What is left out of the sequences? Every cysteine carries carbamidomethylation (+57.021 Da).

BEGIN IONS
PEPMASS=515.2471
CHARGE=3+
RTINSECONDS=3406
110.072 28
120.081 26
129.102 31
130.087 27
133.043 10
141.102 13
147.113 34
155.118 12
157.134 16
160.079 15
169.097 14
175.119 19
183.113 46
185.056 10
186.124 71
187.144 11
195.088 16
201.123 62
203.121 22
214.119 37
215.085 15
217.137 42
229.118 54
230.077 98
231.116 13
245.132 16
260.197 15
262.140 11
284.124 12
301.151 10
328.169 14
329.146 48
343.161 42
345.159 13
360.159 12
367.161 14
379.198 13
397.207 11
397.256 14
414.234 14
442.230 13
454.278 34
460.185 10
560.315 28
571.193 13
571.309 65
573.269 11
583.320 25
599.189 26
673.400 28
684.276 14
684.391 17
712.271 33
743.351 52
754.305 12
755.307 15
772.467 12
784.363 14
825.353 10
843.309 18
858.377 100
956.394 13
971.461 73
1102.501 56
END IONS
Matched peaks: H immonium at 110.072, y1-H2O at 129.102, y1-NH3 at 130.087, C(cam) immonium at 133.043, y1 at 147.113, a2 at 201.123, b2 at 229.118, y2 at 260.197, int DNV at 329.146, b3 at 343.161, int NVM at 345.159, int MLD at 360.159, y3 at 397.256, a4 at 414.234, b4 at 442.230, y4 at 454.278, int DNVM at 460.185, b5 at 573.269, y5 at 583.320, y6 at 743.351, y7 at 858.377, y8 at 971.461, y9 at 1102.501
Sequence: LDNVMLDCEGHIK
Est. probability: 99%
Molecular formula: C64H106N18O22S2
Calculated mass: 1542.7170 Da
Error: +1.6 ppm
Explained intensity: 46%
Order taken from the database: L1-D2

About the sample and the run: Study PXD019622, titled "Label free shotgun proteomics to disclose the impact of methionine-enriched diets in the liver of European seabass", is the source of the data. In terms of species, the sample is from Dicentrarchus labrax. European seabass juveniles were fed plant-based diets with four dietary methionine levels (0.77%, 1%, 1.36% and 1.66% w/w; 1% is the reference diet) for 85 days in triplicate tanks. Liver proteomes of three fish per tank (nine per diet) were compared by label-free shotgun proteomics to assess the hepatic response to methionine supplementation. Sample conditions: material: liver; time: 85 days of feeding. Digested with trypsin. MS/MS acquired on Q Exactive.